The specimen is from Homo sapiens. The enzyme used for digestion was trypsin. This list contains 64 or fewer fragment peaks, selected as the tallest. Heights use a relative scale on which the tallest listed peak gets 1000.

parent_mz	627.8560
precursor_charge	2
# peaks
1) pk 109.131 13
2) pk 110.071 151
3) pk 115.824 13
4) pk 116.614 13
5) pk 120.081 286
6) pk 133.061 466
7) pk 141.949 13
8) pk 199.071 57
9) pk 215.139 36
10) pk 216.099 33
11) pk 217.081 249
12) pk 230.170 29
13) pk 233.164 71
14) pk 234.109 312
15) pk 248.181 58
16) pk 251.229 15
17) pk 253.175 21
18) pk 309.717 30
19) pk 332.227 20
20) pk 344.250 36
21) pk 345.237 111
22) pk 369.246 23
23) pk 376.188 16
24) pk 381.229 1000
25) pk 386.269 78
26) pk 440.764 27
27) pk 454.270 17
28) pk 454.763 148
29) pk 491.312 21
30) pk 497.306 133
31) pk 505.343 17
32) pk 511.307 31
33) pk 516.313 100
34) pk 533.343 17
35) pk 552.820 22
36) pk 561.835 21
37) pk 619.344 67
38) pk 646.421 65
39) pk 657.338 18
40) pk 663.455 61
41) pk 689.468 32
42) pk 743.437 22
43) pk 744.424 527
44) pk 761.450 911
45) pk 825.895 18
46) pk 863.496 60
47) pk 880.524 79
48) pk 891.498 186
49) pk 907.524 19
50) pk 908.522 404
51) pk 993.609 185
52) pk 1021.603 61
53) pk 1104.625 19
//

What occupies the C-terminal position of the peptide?
N, that is, asparagine.

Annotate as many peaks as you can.
y1 +N 133.06
y2 +T 234.11
b1 +(tmt)-R 386.27
b2 +F 533.34
b3 +L 646.42
b4 +D 761.45
b4++ 381.23
b5 +F 908.52
b5++ 454.76
b6 +I 1021.60
b6++ 511.31
b7++ +T 561.84
y2-H2O 216.10
y2-NH3 217.08
b2-NH3 516.31
b4-H2O 743.44
b4-NH3 744.42
b5-NH3 891.50
b7-H2O++ 552.82
a2 505.34
a5 880.52
a6 993.61
p-NH3++ 619.34
internal IT 215.14
internal FLD 376.19
imm(F) 120.08
tag ion 230.17

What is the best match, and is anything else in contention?
- (tmt)-RFLDFITN: 0.99

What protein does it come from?
Phosphatidylinositol 5-phosphate 4-kinase type-2 gamma (PIP4K2C, Q8TBX8), residues 411 to 418.

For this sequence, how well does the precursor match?
The error is +0.3 ppm, given a calculated m/z of 627.8558.

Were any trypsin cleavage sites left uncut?
No cut occurred after R1, so the count is 1.

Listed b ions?
b1, b2, b3, b4, b5, b6 and b7.